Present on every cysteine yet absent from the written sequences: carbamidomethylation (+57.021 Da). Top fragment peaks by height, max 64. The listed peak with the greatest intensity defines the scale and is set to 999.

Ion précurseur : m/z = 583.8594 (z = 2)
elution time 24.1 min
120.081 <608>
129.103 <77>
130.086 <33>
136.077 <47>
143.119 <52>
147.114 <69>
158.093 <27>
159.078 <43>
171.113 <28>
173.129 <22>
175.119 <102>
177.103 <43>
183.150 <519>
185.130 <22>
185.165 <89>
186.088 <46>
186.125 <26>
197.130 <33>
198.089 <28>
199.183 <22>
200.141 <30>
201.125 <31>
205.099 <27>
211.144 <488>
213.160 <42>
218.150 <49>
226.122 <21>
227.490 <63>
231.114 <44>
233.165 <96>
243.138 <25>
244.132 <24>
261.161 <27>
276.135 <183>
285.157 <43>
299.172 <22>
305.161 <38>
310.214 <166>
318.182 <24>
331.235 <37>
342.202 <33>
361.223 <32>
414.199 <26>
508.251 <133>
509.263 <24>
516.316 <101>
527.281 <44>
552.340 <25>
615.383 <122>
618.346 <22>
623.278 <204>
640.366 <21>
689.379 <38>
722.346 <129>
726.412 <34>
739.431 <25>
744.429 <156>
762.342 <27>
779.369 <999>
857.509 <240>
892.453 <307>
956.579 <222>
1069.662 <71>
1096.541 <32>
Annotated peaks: 183.15 = a2; 211.14 = b2; 857.51 = y8; 956.58 = y9; 310.21 = b3; 744.43 = y7; 615.38 = y6; 516.32 = y5; 129.10 = y1-H2O; 1069.66 = y10; 147.11 = y1; 218.15 = y2; 285.16 = internal VGQ; 331.24 = y3; 726.41 = y7-H2O; 342.20 = internal VIE; 130.09 = y1-NH3; 201.13 = y2-NH3; 200.14 = y2-H2O; 414.20 = internal EVGQ; 552.34 = b5; 299.17 = internal GQL
Leading candidate: PLVIEVGQLAK
Chance of being right: 99%
Mods: none; Chemical formula: C54H95N13O15; Mass error: -2.4 ppm; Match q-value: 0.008; Order not shown by the fragments: G7-Q8

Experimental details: Proteolysis: trypsin. Setup: Q Exactive HF, HCD.